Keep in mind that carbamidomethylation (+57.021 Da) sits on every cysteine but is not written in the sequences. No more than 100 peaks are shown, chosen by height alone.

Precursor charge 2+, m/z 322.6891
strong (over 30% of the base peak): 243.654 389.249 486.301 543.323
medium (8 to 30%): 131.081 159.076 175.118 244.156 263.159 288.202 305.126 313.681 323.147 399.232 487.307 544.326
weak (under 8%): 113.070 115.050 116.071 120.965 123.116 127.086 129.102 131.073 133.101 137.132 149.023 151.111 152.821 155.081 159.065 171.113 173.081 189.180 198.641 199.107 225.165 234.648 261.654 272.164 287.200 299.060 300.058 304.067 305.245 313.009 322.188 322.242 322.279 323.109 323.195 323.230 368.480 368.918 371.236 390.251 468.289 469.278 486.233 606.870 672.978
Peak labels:
mz,ion
175.118,y1+
288.202,y2+
389.249,y3+
486.301,y4+
243.654,y4++
543.323,y5+
272.164,y5++
159.076,b2+
371.236,y3-H2O+
468.289,y4-H2O+
469.278,y4-NH3+
234.648,y4-H2O++
263.159,y5-H2O++
131.081,a2+
313.681,p-H2O++
127.086,internal-GP-CO
155.081,internal-GP
171.113,internal-PT-CO
199.107,internal-PT
244.156,y4++ M+1
390.251,y3+ M+1
487.307,y4+ M+1
544.326,y5+ M+1
Proposed peptide: TGPTLR
Probability correct: 0.98
Competing matches: n/a
Chemical formula: C27H49N9O9
Error: -2.6 ppm
Intensity explained: 80%
Backbone bonds with an ion: 5 of 5
Organism: Homo sapiens

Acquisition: Sample organism: Homo sapiens. Protein cleavage by trypsin. Acquired with HCD fragmentation.